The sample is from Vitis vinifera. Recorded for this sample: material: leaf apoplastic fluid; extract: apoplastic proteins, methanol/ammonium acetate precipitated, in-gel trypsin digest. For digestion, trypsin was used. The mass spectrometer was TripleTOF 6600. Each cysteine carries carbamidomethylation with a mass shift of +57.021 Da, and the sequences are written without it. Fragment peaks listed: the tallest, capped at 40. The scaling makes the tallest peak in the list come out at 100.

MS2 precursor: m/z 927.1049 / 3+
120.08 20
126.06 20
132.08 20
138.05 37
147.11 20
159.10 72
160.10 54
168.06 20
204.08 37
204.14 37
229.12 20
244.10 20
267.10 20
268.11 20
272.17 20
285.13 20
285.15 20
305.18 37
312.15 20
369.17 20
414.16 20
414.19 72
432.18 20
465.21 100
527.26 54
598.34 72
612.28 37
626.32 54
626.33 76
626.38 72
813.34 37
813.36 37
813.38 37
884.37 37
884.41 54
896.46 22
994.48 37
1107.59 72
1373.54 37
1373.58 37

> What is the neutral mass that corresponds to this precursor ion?
Computed: 2778.293 Da. Method: (m/z − 1.00728) × 3.

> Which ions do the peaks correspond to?
ion	m/z
y2 +GK	204.14
y3 +T	305.18
y4 +C	465.21
y5 +F	612.28
y7 +SN	813.36
y8 +A	884.41
y12	1373.54
b2 +FH	285.13
b3 +E	414.19
b4 +L	527.26
b5 +V	626.33
b9	994.48
b10 +L	1107.59
a1	120.08
a5	598.34
int. ID	229.12
int. NE	244.10
int. PVD	312.15

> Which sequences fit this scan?
* FHELVPVDGLWIDMNEASNFCTGK (confidence 0.99)

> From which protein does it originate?
Alpha-xylosidase 1 (VitviT2T_000272, A0ABY9BC27), residues 433 to 456; it is shared, with other genes numbering 2.

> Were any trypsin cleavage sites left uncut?
No, none.

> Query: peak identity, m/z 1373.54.
That peak, m/z 1373.54, is y12: the last 12 residues (DMNEASNFCTGK), charge 1+.